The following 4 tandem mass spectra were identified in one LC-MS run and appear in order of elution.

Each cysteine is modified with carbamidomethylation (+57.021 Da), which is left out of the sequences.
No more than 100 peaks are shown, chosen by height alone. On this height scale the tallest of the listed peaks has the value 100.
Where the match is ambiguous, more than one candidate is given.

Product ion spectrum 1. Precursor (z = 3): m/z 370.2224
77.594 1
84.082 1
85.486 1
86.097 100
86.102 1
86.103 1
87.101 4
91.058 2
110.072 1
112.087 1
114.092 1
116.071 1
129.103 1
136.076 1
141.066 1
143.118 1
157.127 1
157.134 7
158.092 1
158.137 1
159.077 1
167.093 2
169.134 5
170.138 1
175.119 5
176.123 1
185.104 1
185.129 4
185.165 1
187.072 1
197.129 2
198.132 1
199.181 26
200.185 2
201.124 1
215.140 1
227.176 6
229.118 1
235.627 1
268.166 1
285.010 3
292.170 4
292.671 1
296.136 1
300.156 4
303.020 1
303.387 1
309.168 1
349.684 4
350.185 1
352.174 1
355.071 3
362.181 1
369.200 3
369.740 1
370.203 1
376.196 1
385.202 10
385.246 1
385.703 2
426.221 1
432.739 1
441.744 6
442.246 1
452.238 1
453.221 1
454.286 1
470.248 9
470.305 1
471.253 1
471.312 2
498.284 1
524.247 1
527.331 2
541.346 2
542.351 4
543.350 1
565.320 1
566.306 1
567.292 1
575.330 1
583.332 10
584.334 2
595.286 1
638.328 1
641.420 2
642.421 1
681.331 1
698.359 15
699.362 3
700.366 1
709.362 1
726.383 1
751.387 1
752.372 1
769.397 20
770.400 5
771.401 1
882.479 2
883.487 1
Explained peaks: immonium L/I (86.097), immonium L/I 13C (87.101), immonium H (110.072), immonium R-NH3 (112.087), y1-NH3 (158.092), y1 (175.119), y1 13C (176.123), a2 (199.181), a2 13C (200.185), internal IS (201.124), b2 (227.176), y7-H2O++ (432.739), y7++ (441.744), y7++ 13C (442.246), b4 (470.305), y8++ (498.284), b5 (527.331), y7 (882.479), y7 13C (883.487)
Possible identities: {"IISRGHNRR": "85%"}
Chemical formula: C45H81N21O12 | Precursor mass error: +7.2 ppm | Backbone bonds with an ion: 5 of 8 | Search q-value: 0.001 | Residues whose order the peaks leave open: S3-R4, H6-R8

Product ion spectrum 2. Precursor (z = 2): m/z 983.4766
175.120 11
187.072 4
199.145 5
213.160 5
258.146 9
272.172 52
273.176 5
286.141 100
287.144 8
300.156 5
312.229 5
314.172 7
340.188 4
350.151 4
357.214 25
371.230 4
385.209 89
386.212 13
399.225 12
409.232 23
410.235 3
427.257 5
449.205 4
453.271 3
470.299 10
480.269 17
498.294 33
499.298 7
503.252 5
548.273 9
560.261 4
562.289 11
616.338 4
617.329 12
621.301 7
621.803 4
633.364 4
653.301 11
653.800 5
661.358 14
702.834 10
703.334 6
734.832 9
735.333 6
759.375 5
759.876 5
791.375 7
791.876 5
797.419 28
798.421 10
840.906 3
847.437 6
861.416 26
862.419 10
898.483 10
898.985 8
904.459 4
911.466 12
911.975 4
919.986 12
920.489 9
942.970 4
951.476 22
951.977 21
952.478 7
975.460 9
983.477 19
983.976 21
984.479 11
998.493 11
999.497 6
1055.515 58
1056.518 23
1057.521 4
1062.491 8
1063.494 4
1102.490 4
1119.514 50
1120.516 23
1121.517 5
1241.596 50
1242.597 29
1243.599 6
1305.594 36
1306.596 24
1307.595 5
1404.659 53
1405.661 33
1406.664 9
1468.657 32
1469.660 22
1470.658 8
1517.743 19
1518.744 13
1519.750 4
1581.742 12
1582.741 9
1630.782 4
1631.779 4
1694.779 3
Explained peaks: y1 (175.120), b2 (187.072), internal VV (199.145), internal VI (213.160), a3 (258.146), y2 (272.172), y2 13C (273.176), b3 (286.141), b3 13C (287.144), internal VVI (312.229), internal DVV (314.172), internal YW (350.151), a4 (357.214), b4 (385.209), b4 13C (386.212), y3 (409.232), y3 13C (410.235), internal DVVI (427.257), a5 (470.299), y4 (480.269), b5 (498.294), b5 13C (499.298), y10++ (560.261), y5 (617.329), y11-CH4SO++ (621.301), y11-CH4SO++ 13C (621.803), a6 (633.364), y11++ (653.301), y11++ 13C (653.800), b6 (661.358), y12-CH4SO++ (702.834), y12-CH4SO++ 13C (703.334), y12++ (734.832), y12++ 13C (735.333), y13-CH4SO++ (759.375), y13-CH4SO++ 13C (759.876), y13++ (791.375), y13++ 13C (791.876), y7-CH4SO (797.419), y7-CH4SO 13C (798.421), y14++ (840.906), b7 (847.437), y7 (861.416), y7 13C (862.419), b8 (904.459), y8-CH4SO (911.466), precursor-CH4SO++ (951.476), precursor-CH4SO++ 13C (951.977), precursor-CH4SO++ 13C2 (952.478), y8 (975.460), precursor++ (983.477), precursor++ 13C (983.976), precursor++ 13C2 (984.479), y9-CH4SO (998.493), y9-CH4SO 13C (999.497), y10-CH4SO (1055.515), y10-CH4SO 13C (1056.518), y10-CH4SO 13C2 (1057.521), y9 (1062.491), y9 13C (1063.494), y10-NH3 (1102.490), y10 (1119.514), y10 13C (1120.516), y10 13C2 (1121.517), y11-CH4SO (1241.596), y11-CH4SO 13C (1242.597), y11-CH4SO 13C2 (1243.599), y11 (1305.594), y11 13C (1306.596), y11 13C2 (1307.595), y12-CH4SO (1404.659), y12-CH4SO 13C (1405.661), y12-CH4SO 13C2 (1406.664), y12 (1468.657), y12 13C (1469.660), y12 13C2 (1470.658), y13-CH4SO (1517.743), y13-CH4SO 13C (1518.744), y13-CH4SO 13C2 (1519.750), y13 (1581.742), y13 13C (1582.741), b15-CH4SO (1630.782), b15-CH4SO 13C (1631.779), b15 (1694.779)
Possible identities: {"ADVVIYWGSNPM[Oxidation]HAHPR": "95%"}
Chemical formula: C88H128N26O24S | Precursor mass error: +3.6 ppm | Backbone bonds with an ion: 14 of 16 | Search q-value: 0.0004 | Residues whose order the peaks leave open: A1-D2, P11-M12

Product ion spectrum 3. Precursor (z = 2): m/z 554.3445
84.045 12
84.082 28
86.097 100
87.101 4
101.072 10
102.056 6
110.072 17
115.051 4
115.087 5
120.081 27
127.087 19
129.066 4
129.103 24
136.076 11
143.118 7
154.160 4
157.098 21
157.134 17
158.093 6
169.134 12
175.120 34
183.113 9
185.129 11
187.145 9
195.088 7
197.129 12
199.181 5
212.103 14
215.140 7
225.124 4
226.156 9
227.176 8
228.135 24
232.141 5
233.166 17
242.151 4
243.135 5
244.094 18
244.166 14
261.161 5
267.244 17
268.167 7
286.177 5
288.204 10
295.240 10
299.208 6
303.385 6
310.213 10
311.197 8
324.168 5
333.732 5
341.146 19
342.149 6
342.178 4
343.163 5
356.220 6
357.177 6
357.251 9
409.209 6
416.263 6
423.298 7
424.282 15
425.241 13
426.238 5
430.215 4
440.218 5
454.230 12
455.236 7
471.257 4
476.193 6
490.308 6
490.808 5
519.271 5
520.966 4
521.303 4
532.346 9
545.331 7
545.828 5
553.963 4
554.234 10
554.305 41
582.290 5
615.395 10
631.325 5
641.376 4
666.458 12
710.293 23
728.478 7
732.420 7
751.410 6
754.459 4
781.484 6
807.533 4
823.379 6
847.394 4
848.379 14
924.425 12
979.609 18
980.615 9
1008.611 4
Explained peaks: immonium K-NH3 (84.082), immonium L/I (86.097), immonium L/I 13C (87.101), a2 (129.103), b2 (157.098), y2-H2O (226.156), b3 (228.135), y2 (244.166), internal PLV (310.213), y6++ (333.732), internal GAVD (343.163), y3 (357.251), internal PLVI (423.298), internal VDPL (425.241), y6 (666.458), y7 (781.484), y10 (1008.611)
Possible identities: {"VGAVDPLVIPK": "99%"}
Chemical formula: C52H90N12O14 | Precursor mass error: +4.1 ppm | Backbone bonds with an ion: 7 of 10 | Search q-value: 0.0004 | Residues whose order the peaks leave open: P6-V8, P10-K11

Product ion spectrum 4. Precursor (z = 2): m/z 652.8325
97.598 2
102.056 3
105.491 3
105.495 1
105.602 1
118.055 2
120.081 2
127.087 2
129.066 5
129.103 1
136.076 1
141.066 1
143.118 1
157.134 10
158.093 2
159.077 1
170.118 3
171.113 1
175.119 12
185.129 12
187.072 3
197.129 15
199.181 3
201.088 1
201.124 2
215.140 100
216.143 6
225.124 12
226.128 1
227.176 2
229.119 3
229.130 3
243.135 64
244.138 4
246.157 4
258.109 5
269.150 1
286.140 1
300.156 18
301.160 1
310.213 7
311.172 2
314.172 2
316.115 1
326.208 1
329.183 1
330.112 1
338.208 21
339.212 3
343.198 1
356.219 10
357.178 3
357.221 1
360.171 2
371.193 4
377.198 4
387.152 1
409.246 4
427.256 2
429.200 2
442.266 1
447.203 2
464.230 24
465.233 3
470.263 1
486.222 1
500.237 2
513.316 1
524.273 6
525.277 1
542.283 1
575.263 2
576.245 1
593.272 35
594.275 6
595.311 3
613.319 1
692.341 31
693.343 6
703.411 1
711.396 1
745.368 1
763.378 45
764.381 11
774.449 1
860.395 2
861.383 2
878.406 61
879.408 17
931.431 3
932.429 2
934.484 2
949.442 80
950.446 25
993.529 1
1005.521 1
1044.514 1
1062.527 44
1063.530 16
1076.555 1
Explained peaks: a1 (102.056), internal AV-CO (143.118), internal IA-CO (157.134), y1-NH3 (158.093), internal AD-CO (159.077), internal AV (171.113), y1 (175.119), internal IA (185.129), internal AD (187.072), internal II-CO (199.181), internal VE-CO (201.124), a2 (215.140), a2 13C (216.143), b2-H2O (225.124), b2-H2O 13C (226.128), internal II (227.176), internal VE (229.119), y2-NH3 (229.130), b2 (243.135), b2 13C (244.138), y2 (246.157), internal ADA (258.109), internal DAV (286.140), internal IAD (300.156), internal IAD 13C (301.160), b3-H2O (338.208), b3-H2O 13C (339.212), b3 (356.219), internal ADAV (357.178), b3 13C (357.221), y3-NH3 (360.171), internal IADA (371.193), y3 (377.198), b4-H2O (409.246), b4 (427.256), y4-NH3 (447.203), y4 (464.230), y4 13C (465.233), b5-H2O (524.273), b5-H2O 13C (525.277), b5 (542.283), y5-H2O (575.263), y5-NH3 (576.245), y5 (593.272), y5 13C (594.275), b6-H2O (595.311), b6 (613.319), y6 (692.341), y6 13C (693.343), y7-H2O (745.368), y7 (763.378), y7 13C (764.381), y8-H2O (860.395), y8-NH3 (861.383), y8 (878.406), y8 13C (879.408), y9-H2O (931.431), y9-H2O 13C (932.429), y9 (949.442), y9 13C (950.446), y10-H2O (1044.514), y10 (1062.527), y10 13C (1063.530)
Possible identities: {"EIIADAVESMAR": "99%"}
Chemical formula: C54H93N15O20S | Precursor mass error: +4.8 ppm | Backbone bonds with an ion: 10 of 11 | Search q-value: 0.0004 | Residues whose order the peaks leave open: E1-I2

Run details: The specimen is from Methanococcus maripaludis. Sample details: strain: JJ (DSM 2067); genome: CP026606; material: cells; medium: McSe medium. Peptides were produced with trypsin as the protease. For these measurements the instrument was Q Exactive and fragmentation was done by HCD.